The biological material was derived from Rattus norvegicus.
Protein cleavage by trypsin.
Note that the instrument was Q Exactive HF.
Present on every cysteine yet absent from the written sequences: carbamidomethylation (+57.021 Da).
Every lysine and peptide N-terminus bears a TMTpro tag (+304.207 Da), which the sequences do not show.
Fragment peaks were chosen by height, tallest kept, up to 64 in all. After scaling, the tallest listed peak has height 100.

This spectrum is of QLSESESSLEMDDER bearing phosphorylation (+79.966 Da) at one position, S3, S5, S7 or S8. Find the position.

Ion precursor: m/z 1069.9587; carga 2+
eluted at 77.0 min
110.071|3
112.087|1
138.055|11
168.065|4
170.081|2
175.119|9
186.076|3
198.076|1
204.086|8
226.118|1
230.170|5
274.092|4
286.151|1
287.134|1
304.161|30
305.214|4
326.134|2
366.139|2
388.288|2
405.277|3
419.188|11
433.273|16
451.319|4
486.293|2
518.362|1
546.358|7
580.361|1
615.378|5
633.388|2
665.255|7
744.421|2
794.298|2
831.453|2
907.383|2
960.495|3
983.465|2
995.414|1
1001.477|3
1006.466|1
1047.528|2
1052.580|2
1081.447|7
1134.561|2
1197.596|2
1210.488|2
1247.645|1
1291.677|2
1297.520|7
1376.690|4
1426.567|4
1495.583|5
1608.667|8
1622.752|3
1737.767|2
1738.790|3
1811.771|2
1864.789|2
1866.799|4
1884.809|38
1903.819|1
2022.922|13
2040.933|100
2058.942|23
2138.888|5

S3 bears the modification, and the peptide is QLS[Phospho]ESESSLEMDDER. A modification at S3 accounts for y11 at 1297.520 and y12 at 1426.567, whereas one at S5 does not. The evidence from y9 at 1081.447, y11 at 1297.520 and y12 at 1426.567 fits S3 and not S7. y9 at 1081.447, y11 at 1297.520 and y12 at 1426.567 will fit S3 but will not fit S8.

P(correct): 98%
Peak identities:
mz,ion
175.119,y1
304.161,y2
419.188,y3
665.255,y5
794.298,y6
907.383,y7
1081.447,y9
1210.488,y10
1297.520,y11
1426.567,y12
433.273,b1
546.358,b2
286.151,y2-H2O
287.134,y2-NH3
1495.583,y13-H3PO4
1608.667,y14-H3PO4
615.378,b3-H3PO4
744.421,b4-H3PO4
831.453,b5-H3PO4
960.495,b6-H3PO4
1047.528,b7-H3PO4
1134.561,b8-H3PO4
1247.645,b9-H3PO4
1376.690,b10-H3PO4
1622.752,b12-H3PO4
1737.767,b13-H3PO4
405.277,a1
518.362,a2
112.087,imm. R-NH3
305.214,tag ion